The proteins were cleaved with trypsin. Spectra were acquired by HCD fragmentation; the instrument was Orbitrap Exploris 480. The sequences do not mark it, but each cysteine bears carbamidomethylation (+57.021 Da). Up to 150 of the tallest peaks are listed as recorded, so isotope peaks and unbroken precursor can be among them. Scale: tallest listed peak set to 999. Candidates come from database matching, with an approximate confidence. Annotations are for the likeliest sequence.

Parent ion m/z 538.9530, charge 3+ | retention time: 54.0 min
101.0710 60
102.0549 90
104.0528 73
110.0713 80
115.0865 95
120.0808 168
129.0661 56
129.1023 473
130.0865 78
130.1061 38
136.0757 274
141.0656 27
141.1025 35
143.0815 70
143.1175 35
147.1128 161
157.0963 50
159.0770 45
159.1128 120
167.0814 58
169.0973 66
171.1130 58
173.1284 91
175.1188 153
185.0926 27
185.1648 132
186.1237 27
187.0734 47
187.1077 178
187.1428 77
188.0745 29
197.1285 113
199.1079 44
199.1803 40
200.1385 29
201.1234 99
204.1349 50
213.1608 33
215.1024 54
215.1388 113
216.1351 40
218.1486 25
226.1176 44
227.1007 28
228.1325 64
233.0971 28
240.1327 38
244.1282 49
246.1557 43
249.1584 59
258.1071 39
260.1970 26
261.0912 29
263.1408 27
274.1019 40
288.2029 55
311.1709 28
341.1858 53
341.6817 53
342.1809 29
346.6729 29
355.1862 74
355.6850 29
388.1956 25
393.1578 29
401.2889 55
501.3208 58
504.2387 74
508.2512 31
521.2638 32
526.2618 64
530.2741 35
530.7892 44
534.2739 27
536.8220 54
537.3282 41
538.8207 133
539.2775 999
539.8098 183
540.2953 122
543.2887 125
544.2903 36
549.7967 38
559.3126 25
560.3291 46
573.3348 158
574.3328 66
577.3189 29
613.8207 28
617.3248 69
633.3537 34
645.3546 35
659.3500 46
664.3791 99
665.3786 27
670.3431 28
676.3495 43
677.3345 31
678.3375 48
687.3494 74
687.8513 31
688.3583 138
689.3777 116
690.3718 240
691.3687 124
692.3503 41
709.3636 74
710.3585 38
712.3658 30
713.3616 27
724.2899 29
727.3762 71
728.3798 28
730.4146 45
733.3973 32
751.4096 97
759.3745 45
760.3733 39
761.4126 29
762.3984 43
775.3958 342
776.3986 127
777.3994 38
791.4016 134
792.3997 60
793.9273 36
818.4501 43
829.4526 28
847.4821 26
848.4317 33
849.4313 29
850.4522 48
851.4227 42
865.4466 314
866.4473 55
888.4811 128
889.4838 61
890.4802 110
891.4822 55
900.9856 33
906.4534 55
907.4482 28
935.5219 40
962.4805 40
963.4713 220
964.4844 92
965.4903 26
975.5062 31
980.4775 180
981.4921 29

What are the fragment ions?
175.1188 = y1 +R | 288.2029 = y2 +L | 401.2889 = y3 +I | 573.3348 = y5 +GD | 688.3583 = y6 +D | 775.3958 = y7 +S | 388.1956 = y7²⁺ | 888.4811 = y8 +L | 975.5062 = y9 +S | 216.1351 = b2 +SK | 543.2887 = b6 | 727.3762 = b8 +PS | 670.3431 = y6-H2O | 199.1079 = b2-NH3 | 526.2618 = b6-NH3 | 263.1408 = b6-H2O²⁺ | 709.3636 = b8-H2O | 710.3585 = b8-NH3 | 355.1862 = b8-H2O²⁺ | 712.3658 = b15-NH3²⁺ | 355.6850 = b8-H2O²⁺ iso1 | 544.2903 = b6 iso1 | 574.3328 = y5 iso1 | 728.3798 = b8 iso1 | 776.3986 = y7 iso1 | 777.3994 = y7 iso2 | 889.4838 = y8 iso1

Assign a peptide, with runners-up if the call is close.
SKGVGNPSLSDGDILR
Est. probability: 0.99
Not ruled out: none found

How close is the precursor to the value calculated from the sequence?
Error -0.1 ppm vs. calculated m/z 538.9530.

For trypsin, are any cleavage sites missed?
1; cleavage was missed after K2.